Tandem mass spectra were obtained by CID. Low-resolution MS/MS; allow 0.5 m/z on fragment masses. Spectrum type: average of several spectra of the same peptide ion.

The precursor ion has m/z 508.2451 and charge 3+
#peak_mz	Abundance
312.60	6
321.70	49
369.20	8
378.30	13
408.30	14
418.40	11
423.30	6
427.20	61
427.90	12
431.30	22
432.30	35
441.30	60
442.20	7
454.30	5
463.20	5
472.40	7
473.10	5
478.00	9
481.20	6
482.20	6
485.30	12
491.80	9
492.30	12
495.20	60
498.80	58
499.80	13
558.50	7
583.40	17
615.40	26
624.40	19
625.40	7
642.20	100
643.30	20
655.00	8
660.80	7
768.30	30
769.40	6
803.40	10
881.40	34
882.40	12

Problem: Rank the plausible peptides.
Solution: SDSHIDLLFSNM[+15.9949]K
Estimated probability: 0.99

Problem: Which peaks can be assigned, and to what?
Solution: 642.20 (y5); 427.20 (b4); 441.30 (b8++); 495.20 (y4); 321.70 (y5++); 432.30 (b8-H2O++); 881.40 (b8); 768.30 (b7); 615.40 (b11++); 643.30 (y5 isotope); 408.30 (y3); 378.30 (y6++); 492.30 (y8++); 882.40 (b8 isotope); 369.20 (y6-H2O++); 558.50 (b10++); 660.80 (y11++); 769.40 (b7 isotope)

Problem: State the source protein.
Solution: FACT complex subunit spt16 (spt16, O94267), residues 696 to 708.

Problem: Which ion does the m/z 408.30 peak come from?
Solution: The ion y3 accounts for m/z 408.30: the last 3 residues (NMK), charge 1+.